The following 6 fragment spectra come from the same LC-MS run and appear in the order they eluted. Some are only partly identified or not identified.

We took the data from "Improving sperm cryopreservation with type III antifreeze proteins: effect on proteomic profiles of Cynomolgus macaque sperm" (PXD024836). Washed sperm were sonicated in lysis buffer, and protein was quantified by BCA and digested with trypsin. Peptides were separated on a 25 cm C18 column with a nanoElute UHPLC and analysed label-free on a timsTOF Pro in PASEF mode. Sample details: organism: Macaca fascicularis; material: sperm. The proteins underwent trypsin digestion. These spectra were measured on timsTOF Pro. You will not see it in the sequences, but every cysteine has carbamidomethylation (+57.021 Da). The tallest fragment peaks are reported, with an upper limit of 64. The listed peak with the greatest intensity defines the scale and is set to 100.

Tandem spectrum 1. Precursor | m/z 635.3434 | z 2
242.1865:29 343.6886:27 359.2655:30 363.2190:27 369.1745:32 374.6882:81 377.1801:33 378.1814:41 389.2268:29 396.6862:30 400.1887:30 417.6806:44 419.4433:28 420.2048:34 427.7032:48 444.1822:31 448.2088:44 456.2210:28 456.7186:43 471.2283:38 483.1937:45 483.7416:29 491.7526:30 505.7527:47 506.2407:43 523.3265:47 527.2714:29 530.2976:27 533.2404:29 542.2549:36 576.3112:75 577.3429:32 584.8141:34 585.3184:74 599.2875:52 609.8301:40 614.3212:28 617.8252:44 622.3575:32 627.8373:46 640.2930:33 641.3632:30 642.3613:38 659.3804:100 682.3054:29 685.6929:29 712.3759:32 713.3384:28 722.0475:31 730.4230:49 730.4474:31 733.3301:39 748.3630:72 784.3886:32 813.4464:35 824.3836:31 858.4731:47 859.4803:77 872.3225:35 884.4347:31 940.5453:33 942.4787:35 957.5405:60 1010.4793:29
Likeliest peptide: TQT[Dehydrated]VQAHYVLK
Confidence: tentative
Lower-ranked matches: T[Dehydrated]QTVQAHYVLK - doubtful
Identified fragments for the first candidate: y2-H2O 242.19, y3 359.27, b7++ 374.69, b8++ 456.22, internal AHYV 471.23, b9++ 505.75, y10-NH3++ 576.31, y10++ 584.81, y5-NH3 642.36, y5 659.38, y6 730.42, b7 748.36, y7 858.47, y8 957.54, b9 1010.48

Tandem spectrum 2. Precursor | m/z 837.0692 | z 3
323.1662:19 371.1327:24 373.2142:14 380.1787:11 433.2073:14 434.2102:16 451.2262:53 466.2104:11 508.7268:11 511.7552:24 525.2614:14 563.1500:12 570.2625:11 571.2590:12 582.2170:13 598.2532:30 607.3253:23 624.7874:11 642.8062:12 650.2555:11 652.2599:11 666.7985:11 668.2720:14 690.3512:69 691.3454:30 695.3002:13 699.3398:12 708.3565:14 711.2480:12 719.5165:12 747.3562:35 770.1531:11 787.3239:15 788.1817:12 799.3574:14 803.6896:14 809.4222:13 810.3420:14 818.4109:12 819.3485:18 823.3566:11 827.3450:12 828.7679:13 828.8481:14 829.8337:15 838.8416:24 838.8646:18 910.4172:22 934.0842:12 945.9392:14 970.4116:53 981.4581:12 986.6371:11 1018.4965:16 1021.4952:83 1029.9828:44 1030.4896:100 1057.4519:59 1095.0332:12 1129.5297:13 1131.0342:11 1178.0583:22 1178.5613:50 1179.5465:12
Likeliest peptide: GPPAGAPAAPETPTCLPDTTPHPTR
Confidence: fairly confident
Chemical formula: C108H169N31O36S
Intensity explained: 44%
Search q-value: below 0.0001
Identified fragments: b4 323.17, y3 373.21, b6-H2O 433.21, b6 451.23, y5 607.33, b9 690.35, y6-NH3 691.35, y7 809.42, y16++ 910.42, y17++ 945.94, y18++ 981.46, y9 1021.50, y19++ 1029.98, y19++ iso1 1030.49, y22++ 1129.53, y23++ 1178.06, y23++ iso1 1178.56

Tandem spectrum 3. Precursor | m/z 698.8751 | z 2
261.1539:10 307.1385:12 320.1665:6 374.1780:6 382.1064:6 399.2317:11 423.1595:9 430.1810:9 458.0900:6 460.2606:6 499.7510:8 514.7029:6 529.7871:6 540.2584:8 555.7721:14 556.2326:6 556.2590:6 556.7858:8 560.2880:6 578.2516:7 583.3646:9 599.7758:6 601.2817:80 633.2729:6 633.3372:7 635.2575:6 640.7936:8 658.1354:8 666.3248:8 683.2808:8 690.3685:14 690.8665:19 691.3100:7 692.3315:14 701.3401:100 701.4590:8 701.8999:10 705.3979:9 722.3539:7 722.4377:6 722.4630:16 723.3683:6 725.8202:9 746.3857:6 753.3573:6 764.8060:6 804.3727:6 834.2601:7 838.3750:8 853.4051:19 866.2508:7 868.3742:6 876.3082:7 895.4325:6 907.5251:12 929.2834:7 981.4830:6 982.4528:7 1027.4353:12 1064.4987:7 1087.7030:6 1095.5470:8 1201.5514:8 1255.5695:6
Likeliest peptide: IERPILGQNDNK
Confidence: tentative
Identified fragments: y2 261.15, b3 399.23, b10-NH3++ 560.29, y11-H2O++ 633.34, precursor-NH3++ 690.37, precursor-NH3++ iso1 690.87, b6 722.46, b8 907.53, y9-NH3 981.48

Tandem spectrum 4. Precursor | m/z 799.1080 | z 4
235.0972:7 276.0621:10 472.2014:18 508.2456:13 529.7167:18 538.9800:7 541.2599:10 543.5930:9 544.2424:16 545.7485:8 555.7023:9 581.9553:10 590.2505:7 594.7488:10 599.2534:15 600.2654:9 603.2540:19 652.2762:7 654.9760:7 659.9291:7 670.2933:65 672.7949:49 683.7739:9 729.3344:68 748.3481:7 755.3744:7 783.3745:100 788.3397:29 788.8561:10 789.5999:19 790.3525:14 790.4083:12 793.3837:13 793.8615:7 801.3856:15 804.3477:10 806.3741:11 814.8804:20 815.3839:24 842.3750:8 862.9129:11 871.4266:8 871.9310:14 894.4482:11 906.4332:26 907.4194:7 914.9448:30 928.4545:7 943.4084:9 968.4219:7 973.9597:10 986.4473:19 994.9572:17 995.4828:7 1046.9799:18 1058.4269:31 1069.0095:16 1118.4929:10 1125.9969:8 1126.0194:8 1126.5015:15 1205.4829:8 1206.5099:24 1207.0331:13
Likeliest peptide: HLSTCALCDFCSLK[Carbamyl]LEQCHSEASLQR
Confidence: fairly confident
Chemical formula: C130H209N41O45S4
Intensity explained: 63%
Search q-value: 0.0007
Identified fragments: internal CD 276.06, b8++ 472.20, b9++ 529.72, y13+++ 543.59, y9++ 544.24, b5 599.25, b10++ 603.25, b6-H2O 652.28, b6 670.29, y11++ 672.79, y12++ 729.33, a7 755.37, b7 783.37, y7 790.41, y19+++ 804.35, y13-NH3++ 806.37, y13++ 814.88, y13++ iso1 815.38, y14-NH3++ 862.91, y14++ 871.43, y14++ iso1 871.93, y15-NH3++ 906.43, y15++ 914.94, b8 943.41, y16-NH3++ 986.45, y16++ 994.96, b9 1058.43, y18++ 1126.02, b10 1205.48

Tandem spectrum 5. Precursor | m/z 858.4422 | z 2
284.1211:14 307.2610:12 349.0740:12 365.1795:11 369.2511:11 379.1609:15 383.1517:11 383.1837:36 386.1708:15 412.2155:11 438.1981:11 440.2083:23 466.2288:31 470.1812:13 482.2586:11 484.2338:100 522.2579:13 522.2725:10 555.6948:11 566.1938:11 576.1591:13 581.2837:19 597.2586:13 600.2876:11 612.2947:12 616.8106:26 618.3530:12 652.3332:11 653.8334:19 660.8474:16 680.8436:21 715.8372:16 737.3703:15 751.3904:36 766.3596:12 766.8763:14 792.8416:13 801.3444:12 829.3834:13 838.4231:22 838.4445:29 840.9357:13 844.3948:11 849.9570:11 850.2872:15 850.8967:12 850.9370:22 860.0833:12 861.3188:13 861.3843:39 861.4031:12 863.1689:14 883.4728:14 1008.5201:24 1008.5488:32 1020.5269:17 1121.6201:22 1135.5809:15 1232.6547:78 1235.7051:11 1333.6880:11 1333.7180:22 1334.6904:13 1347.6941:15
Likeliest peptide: PGEVTPGLSQVEYALR
Confidence: fairly confident
Chemical formula: C76H122N20O25
Intensity explained: 32%
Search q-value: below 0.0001
Identified fragments: b3 284.12, b4-H2O 365.18, b4 383.18, b5-H2O 466.23, b5 484.23, b6 581.28, b8 751.39, b9 838.42, y10 1135.58, y11 1232.65, y12 1333.72

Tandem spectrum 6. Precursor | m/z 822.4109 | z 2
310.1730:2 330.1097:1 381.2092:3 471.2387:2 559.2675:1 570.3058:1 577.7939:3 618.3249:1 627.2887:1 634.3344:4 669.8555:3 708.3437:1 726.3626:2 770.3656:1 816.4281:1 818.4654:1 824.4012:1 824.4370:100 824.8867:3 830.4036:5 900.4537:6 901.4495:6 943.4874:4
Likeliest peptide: LEDISSVPFGHLDSK
Confidence: tentative
Identified fragments: b4 471.24, b6-H2O 627.29, b7-H2O 726.36, y8 900.45, y8 iso1 901.45